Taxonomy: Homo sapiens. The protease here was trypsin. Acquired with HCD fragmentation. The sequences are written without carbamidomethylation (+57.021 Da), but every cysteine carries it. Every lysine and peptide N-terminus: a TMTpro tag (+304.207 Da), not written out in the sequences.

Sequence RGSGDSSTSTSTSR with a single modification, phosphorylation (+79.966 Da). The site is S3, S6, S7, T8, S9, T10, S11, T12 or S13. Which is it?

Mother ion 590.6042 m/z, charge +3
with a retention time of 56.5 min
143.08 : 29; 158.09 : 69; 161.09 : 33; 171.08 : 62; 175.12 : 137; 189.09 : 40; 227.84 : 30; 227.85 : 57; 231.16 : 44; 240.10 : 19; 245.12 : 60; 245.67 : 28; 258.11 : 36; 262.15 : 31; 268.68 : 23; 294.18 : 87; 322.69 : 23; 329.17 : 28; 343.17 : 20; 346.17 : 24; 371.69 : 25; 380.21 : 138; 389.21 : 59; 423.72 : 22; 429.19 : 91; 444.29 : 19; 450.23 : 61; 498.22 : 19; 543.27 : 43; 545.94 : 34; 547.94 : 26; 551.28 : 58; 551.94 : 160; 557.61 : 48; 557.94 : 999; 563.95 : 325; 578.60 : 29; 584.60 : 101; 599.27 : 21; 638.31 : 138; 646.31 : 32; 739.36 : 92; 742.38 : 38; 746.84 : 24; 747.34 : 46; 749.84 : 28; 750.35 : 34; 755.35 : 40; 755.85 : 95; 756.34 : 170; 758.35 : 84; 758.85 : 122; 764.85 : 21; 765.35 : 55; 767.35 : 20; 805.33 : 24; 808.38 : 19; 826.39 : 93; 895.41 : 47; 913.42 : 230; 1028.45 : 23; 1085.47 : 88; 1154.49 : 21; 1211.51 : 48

Modified at S3: RGS[+79.9663]GDSSTSTSTSR. Ion(s) b5++ at 429.19, y9 at 913.42 and y11 at 1085.47: match for S3, no match for S6. The observation of b5++ at 429.19, y8 at 826.39 and y9 at 913.42 is consistent with S3 and inconsistent with S7. Take y7 at 739.36, y8 at 826.39 and y9 at 913.42: this evidence fits S3 and not T8.

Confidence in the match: 99%
Ions assigned:
557.94,precursor-H3PO4+++
913.42,y9
380.21,b5-H3PO4++
638.31,y6
175.12,y1
584.60,precursor-H2O+++
826.39,y8
739.36,y7
429.19,b5++
1085.47,y11
294.18,b3-H3PO4++
158.09,y1-NH3
171.08,internal ST-H2O
450.23,y4
245.12,y2-NH3
551.28,y5
1211.51,y13-H3PO4
895.41,y9-H2O
231.16,b1++
189.09,internal ST
161.09,internal ST-CO
262.15,y2
346.17,y3-NH3
1028.45,y10
322.69,b4-H3PO4++
423.72,b6-H3PO4++
1154.49,y12-H3PO4
343.17,b3++
808.38,y8-H2O